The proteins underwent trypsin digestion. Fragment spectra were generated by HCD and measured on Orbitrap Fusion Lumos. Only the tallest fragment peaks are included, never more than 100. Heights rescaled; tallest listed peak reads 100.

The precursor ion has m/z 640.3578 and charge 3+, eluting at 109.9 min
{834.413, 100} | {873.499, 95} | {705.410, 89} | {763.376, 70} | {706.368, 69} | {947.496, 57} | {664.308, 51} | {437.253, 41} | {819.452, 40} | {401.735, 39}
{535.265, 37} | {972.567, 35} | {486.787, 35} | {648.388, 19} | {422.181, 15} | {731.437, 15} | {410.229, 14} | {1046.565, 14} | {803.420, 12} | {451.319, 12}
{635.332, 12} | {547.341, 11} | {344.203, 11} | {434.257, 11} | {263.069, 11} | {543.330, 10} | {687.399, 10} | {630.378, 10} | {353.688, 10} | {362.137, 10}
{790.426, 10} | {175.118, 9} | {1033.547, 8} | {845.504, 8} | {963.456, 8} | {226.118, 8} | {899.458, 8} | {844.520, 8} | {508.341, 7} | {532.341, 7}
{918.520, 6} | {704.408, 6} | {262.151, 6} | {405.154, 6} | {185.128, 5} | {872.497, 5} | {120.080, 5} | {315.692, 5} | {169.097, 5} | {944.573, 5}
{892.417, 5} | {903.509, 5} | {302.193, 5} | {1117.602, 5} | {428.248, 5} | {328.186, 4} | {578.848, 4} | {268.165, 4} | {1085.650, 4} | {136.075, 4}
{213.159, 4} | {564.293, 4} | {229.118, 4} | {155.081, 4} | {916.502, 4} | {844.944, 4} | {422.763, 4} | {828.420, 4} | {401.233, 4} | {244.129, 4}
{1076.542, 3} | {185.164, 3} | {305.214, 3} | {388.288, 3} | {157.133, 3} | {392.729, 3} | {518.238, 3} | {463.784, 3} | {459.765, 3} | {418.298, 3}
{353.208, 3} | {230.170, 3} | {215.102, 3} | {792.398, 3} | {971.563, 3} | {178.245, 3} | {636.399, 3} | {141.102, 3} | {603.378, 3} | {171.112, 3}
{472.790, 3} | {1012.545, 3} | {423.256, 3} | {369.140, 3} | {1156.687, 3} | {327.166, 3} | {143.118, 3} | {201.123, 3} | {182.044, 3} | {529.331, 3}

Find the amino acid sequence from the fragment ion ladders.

Precursor neutral mass is 1918.052 Da (m/z 640.3578, charge state 3+).

y series, read from the C-terminus, starting from water plus a proton (19.018):
y1 175.118: +156.100 = R
y2 262.151: +87.033 = S
y3 422.181: +160.030 = C(+57.02)
y4 535.265: +113.084 = L/I
y5 664.308: +129.043 = E
y6 763.376: +99.068 = V
y7 834.413: +71.037 = A
y8 947.496: +113.083 = L/I
y9 1046.565: +99.069 = V
y10 1117.602: +71.037 = A
Delta mass, final y ion to intact peptide (MH+): 801.46 = an unresolved gap

b ladder (N-terminus first), start = proton (1.007):
b1 434.257: +433.250 = E with the terminal +304.21
b2 547.341: +113.084 = L/I
b3 648.388: +101.047 = T
b4 705.410: +57.022 = G
b6 873.499: +168.089 = possibly A + P (order not shown)
b7 972.567: +99.068 = V
b8 1085.650: +113.083 = L/I
b9 1156.687: +71.037 = A

The complement of y 1117.602 lies 97.05 from b 705.410: P

The matching sequence is [TMTpro]-ELTGPAVLAVELC[Carbamidomethyl]SR, which has a calculated mass of 1918.052 Da. The mass differences alone cannot distinguish L from I.

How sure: 99%
Interpreted peaks:
internal-PA-CO 141.10
internal-AV-CO 143.12
internal-GP 155.08
internal-LA-CO 157.13
internal-PA 169.10
internal-AV 171.11
y1 175.12
internal-LA 185.13
internal-VL-CO 185.16
internal-VE-CO 201.12
internal-VL 213.16
internal-GPA 226.12
internal-VE 229.12
y2 262.15
internal-PAV 268.17
intact tag 305.21
internal-TGPA 327.17
y3-NH3 405.15
y3 422.18
b1 434.26
y4-NH3 518.24
b2-H2O 529.33
y4 535.27
b2 547.34
b3-H2O 630.38
b3 648.39
y5 664.31
b4-H2O 687.40
b4 705.41
y6 763.38
y7 834.41
a6 845.50
b6 873.50
a7 944.57
y8 947.50
b7 972.57
y9 1046.57
b8 1085.65
y10 1117.60
b9 1156.69